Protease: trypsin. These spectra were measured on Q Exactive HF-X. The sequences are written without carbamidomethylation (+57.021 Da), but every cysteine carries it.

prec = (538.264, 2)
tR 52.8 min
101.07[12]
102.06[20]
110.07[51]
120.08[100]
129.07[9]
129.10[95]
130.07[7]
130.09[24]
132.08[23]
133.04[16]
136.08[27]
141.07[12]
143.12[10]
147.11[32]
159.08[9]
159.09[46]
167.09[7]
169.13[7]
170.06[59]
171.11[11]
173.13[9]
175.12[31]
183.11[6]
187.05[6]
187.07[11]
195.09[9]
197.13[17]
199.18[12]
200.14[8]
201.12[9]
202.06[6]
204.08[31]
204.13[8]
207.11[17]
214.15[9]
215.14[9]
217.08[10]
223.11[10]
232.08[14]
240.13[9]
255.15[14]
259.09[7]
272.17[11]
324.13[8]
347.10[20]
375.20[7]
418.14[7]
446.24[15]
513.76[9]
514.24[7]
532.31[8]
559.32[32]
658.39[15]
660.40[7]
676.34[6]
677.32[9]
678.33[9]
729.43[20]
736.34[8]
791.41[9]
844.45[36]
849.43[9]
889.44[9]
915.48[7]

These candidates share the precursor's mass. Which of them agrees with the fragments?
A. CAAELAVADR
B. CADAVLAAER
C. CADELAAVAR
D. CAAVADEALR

Option B.

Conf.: 99%
Explained peaks:
844.45	y8
559.32	y5
175.12	y1
204.08	a2
102.06	immonium E
347.10	b3
729.43	y7
133.04	a1
658.39	y6
446.24	y4
232.08	b2
418.14	b4
375.20	y3
915.48	y9